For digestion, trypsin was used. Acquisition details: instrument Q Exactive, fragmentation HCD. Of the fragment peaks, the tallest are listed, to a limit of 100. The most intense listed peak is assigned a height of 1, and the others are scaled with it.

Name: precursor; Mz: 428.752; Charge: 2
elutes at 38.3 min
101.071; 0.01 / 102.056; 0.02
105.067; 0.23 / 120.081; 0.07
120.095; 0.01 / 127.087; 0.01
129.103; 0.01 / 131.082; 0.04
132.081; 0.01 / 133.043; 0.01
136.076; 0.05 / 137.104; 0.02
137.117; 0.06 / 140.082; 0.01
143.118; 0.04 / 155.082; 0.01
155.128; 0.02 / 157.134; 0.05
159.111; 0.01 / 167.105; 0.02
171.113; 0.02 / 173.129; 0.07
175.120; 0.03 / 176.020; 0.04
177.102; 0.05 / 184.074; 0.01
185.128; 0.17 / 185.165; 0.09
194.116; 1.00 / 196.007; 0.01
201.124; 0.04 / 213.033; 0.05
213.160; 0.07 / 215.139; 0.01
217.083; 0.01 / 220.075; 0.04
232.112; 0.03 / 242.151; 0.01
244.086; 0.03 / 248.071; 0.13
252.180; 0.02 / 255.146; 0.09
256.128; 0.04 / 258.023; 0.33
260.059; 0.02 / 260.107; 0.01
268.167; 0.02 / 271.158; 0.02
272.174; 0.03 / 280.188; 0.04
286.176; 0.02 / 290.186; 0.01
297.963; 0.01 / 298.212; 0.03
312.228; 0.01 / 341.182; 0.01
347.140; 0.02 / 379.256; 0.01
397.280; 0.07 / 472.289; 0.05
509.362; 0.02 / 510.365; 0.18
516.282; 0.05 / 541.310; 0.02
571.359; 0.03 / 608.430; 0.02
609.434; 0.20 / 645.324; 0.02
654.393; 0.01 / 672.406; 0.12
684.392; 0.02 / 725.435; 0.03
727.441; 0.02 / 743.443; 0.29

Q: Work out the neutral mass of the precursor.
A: Neutral mass: 855.489 Da; formula: (m/z − 1.00728) × 2.

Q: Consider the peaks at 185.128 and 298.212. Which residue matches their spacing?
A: A residue mass of 113.084, that of leucine or isoleucine (L/I), matches the observed gap of 113.084.

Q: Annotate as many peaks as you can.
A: immonium C(cam) at 133.043, y1 at 185.128, a2 at 220.075, b2 at 248.071, y2 at 298.212, b3 at 347.140, y3 at 397.280, y4 at 510.365, y5 at 609.434

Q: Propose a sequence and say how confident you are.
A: SC(+57.02)VIVIR(+10.01) (prob. 0.98)

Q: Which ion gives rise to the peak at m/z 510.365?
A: That's y4 at m/z 510.365, in other words the last 4 residues (IVIR), charge 1+.

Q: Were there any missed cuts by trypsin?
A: None were missed.